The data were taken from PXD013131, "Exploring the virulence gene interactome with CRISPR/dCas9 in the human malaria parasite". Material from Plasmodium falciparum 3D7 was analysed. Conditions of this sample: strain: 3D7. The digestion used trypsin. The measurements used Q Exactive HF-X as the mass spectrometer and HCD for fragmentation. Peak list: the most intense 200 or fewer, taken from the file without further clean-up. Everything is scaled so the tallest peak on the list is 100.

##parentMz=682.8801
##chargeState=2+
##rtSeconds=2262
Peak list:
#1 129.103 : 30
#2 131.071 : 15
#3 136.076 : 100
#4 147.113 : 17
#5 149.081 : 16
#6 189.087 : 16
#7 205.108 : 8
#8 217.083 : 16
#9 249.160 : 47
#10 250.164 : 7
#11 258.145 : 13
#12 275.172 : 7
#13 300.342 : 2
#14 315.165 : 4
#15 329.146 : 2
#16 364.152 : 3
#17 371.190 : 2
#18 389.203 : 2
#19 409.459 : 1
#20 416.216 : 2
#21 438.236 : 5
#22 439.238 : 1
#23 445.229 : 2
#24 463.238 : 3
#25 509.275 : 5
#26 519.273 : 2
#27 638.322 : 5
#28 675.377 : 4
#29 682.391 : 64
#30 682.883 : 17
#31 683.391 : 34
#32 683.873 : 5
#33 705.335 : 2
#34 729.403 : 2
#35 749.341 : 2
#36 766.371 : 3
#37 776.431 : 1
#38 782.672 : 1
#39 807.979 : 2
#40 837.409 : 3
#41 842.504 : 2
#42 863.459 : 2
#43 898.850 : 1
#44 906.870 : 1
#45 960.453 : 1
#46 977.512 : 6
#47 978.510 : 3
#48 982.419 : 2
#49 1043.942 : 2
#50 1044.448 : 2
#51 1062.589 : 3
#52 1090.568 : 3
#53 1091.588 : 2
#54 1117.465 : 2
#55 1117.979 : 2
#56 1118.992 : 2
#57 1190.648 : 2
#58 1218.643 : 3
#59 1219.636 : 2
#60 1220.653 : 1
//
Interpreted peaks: 147.113 y1, 275.172 y2, 675.377 b5, 776.431 b6, 863.459 b7, 977.512 b8, 1090.568 b9, 1218.643 b10, 129.103 y1-H2O, 258.145 y2-NH3, 1190.648 y10-H2O, 1062.589 a9, 682.883 precursor 2+, 189.087 int. TS, 315.165 int. SNL, 416.216 int. ITSN, 136.076 Y immonium, 978.510 b8 13C, 1219.636 b10 13C
Best hit: RLEYITSNLQK
P(correct): 99%
Elemental formula: C60H101N17O19; Precursor mass error: -0.2 ppm; Explained intensity: 45%; Backbone bonds with an ion: 6 of 10; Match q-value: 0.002